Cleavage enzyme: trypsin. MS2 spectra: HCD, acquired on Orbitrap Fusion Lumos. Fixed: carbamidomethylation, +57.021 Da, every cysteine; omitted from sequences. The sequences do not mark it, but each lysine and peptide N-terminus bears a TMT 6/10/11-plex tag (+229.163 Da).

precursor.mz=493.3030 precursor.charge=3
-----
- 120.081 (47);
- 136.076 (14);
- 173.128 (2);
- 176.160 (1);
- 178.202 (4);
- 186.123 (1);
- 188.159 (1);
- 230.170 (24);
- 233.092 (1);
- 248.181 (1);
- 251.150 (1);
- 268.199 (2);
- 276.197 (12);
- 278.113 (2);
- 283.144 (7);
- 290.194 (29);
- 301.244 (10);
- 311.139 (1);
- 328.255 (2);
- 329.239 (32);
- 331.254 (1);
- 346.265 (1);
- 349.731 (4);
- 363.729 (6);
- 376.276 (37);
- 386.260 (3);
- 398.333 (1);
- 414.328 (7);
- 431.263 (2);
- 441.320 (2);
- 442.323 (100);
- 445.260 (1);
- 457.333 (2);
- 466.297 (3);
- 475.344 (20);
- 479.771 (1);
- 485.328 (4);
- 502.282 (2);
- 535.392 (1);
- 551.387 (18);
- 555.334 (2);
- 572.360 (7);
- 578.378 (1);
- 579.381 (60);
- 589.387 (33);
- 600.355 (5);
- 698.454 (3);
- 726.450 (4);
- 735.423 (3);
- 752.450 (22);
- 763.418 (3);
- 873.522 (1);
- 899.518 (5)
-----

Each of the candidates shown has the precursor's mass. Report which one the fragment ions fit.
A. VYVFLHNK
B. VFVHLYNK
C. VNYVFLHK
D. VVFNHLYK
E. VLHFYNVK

E, that is, VLHFYNVK.

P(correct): 0.99
Peak annotations:
| m/z | ion |
|---|---|
| 376.28 | y1+ +K |
| 475.34 | y2+ +V |
| 589.39 | y3+ +N |
| 752.45 | y4+ +Y |
| 899.52 | y5+ +F |
| 329.24 | b1+ +V |
| 442.32 | b2+ +L |
| 579.38 | b3+ +H |
| 290.19 | b3++ |
| 726.45 | b4+ +F |
| 363.73 | b4++ |
| 445.26 | b5++ +Y |
| 502.28 | b6++ +N |
| 457.33 | y2-H2O+ |
| 572.36 | y3-NH3+ |
| 735.42 | y4-NH3+ |
| 301.24 | a1+ |
| 414.33 | a2+ |
| 551.39 | a3+ |
| 698.45 | a4+ |
| 251.15 | internal LH |
| 278.11 | internal YN |
| 283.14 | internal FY-CO |
| 311.14 | internal FY |
| 120.08 | imm. F |
| 136.08 | imm. Y |
| 230.17 | intact tag |